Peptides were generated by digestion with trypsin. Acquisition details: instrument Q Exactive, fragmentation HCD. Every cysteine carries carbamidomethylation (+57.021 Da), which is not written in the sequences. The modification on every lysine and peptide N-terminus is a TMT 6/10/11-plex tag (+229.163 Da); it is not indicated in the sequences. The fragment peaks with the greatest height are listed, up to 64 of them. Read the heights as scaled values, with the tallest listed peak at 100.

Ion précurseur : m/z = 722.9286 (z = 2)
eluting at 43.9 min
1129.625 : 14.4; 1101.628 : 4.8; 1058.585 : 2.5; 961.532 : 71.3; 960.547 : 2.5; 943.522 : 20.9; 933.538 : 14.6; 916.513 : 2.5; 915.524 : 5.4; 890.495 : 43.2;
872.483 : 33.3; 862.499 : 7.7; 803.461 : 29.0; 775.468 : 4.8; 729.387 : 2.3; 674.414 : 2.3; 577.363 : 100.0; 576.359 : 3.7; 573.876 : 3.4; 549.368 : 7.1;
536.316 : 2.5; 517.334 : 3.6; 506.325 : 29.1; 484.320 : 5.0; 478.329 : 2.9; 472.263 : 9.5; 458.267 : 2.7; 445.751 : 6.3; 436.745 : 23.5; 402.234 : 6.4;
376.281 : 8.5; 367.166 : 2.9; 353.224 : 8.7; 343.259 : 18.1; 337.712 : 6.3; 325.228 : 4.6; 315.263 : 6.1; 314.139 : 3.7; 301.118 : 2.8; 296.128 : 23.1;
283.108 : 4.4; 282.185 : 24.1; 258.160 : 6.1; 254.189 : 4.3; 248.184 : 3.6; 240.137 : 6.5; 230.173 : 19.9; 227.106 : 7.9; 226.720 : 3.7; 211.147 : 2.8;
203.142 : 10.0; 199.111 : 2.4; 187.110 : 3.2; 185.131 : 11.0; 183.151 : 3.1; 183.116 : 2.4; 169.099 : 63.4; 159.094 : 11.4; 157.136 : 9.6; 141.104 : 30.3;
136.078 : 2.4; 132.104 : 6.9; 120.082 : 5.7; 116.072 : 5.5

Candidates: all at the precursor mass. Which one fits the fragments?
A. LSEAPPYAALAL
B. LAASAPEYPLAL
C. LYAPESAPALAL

Answer: C (LYAPESAPALAL). Totals of matched b and y ions: 5 for A, 5 for B and 12 for C.

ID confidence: almost certain
Annotated peaks:
- 577.363: b3+
- 961.532: b7+
- 169.099: int(AP)
- 890.495: b6+
- 872.483: b6-H2O+
- 141.104: int(AP-CO)
- 506.325: b2+
- 803.461: b5+
- 282.185: int(PAL)
- 296.128: int(PES-H2O)
- 943.522: b7-H2O+
- 230.173: whole tag
- 343.259: b1+
- 933.538: a7+
- 1129.625: b9+
- 185.131: y2-H2O+
- 203.142: y2+
- 353.224: int(APAL)
- 227.106: int(PE)
- 862.499: a6+
- 549.368: a3+
- 132.104: y1+
- 240.137: int(APA)
- 315.263: a1+
- 484.320: y5+
- 775.468: a5+
- 1101.628: a9+
- 314.139: int(PES)
- 478.329: a2+
- 1058.585: b8+
- 136.078: imm Y
- 199.111: int(PE-CO)
- 674.414: b4+